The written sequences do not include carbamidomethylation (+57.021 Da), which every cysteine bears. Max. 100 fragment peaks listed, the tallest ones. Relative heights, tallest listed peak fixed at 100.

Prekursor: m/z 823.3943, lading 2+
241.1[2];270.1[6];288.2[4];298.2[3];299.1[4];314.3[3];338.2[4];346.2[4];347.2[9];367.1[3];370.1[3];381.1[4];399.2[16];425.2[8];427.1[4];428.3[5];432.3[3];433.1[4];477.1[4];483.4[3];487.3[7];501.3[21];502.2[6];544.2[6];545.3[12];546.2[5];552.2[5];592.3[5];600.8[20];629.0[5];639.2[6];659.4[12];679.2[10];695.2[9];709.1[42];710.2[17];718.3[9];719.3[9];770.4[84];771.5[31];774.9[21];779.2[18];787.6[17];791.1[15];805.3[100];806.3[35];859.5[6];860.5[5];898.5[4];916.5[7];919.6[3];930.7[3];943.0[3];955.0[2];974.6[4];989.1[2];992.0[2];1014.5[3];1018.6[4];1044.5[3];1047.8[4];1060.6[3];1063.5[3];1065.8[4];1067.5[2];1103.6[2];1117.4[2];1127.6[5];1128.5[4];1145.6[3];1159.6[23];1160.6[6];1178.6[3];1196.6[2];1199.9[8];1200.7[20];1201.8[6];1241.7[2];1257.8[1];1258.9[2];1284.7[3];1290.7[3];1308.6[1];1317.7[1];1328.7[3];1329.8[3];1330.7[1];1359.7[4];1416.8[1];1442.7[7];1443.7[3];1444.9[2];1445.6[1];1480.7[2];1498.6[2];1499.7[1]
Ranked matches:
#1 ASQTVDQNTSIYYR (90%)
Formula: C70H108N20O26; Calculated monoisotopic mass: 1644.7744 Da; Mass error: -0.2 ppm; Matched intensity: 13%; Organism: Saccharomyces cerevisiae; Measured neutral mass: 1644.774 Da
Peak assignments:
338.2 y2
501.3 y3
916.5 y7
1044.5 y8
1159.6 y9
1359.7 y11
487.3 b5
1145.6 b11
1308.6 b12
898.5 y7-H2O
270.1 b3-NH3
370.1 b4-H2O
1014.5 b10-H2O
1127.6 b11-H2O
1290.7 b12-H2O
502.2 y3 iso1
1160.6 y9 iso1

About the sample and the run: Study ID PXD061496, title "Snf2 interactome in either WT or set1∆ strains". Derived from Saccharomyces cerevisiae. The sample: material: Snf2-GFP affinity purification; extract: GFP nanobody pull-down, in-gel trypsin digest. Cleaved with trypsin. Instrument = Orbitrap Fusion. Expect fragment mass errors of up to 0.5 m/z.